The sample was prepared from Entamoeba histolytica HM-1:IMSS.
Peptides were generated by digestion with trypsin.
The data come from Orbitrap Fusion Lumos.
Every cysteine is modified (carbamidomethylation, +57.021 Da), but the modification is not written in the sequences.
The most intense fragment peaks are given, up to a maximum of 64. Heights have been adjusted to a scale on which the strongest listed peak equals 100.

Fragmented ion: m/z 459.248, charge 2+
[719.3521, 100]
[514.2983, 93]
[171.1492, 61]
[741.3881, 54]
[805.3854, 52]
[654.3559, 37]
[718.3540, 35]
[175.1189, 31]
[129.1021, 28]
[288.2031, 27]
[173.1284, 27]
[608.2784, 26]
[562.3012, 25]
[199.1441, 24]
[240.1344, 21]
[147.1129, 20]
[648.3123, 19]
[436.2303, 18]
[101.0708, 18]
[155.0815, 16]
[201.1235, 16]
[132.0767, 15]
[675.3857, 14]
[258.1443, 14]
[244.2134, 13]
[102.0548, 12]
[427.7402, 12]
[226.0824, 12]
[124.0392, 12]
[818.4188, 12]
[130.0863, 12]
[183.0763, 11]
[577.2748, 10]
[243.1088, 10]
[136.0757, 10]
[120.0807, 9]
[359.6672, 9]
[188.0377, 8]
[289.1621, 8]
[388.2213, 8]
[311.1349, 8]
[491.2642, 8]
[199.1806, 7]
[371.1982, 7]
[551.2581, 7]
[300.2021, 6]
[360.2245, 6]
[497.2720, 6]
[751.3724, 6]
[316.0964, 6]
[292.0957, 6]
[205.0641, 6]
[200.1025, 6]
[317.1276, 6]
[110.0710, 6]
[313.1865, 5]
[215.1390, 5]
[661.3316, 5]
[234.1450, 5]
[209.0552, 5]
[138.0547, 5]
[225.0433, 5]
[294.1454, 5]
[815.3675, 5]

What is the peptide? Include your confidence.
VVAACELR 0.95

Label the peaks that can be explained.
719.35 is y(6); 171.15 is a(2); 175.12 is y(1); 288.20 is y(2); 199.14 is b(2); 648.31 is y(5); 102.05 is imm E; 818.42 is y(7); 577.27 is y(4)
Likely also present: LSGM[+15.9949]PELR, 2+, precursor 459.74. Ions: 201.12 is b(2); 258.14 is b(3); 514.30 is y(4); 661.33 is y(5); 718.35 is y(6); 805.39 is y(7)